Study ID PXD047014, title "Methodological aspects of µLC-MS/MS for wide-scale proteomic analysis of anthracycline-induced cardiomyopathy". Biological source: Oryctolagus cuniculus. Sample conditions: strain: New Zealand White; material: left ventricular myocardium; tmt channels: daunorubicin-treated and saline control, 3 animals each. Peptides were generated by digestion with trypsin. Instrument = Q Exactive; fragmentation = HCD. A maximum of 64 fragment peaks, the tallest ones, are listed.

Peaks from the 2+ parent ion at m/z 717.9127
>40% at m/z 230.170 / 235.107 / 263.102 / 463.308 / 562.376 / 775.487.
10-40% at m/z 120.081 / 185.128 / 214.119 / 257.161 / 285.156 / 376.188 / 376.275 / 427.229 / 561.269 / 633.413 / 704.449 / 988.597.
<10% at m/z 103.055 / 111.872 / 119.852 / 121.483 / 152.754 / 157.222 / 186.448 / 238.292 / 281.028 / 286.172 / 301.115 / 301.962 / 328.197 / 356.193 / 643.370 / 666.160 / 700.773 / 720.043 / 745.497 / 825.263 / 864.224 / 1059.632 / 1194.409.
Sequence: DFLAGGVAAAVSK(tmt)
Match probability: 99%
PTMs: a TMT 6/10/11-plex tag on K13; Chemical formula: C62[13C]4H108N15[15N]O19; Theoretical neutral mass: 1433.8081 Da; Precursor mass error: +1.9 ppm; Intensity explained: 76%; Backbone bonds with an ion: 10 of 12; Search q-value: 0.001; Order not fixed by the main ion series: D1-F2
Fragment ions: 120.081 is imm F | 185.128 is int. LA | 214.119 is int. GGV | 230.170 is intact tag | 235.107 is a2 | 263.102 is b2 | 285.156 is int. AGGV | 376.188 is b3 | 376.275 is y1 | 463.308 is y2 | 561.269 is b6 | 562.376 is y3 | 633.413 is y4 | 704.449 is y5 | 775.487 is y6 | 988.597 is y9 | 1059.632 is y10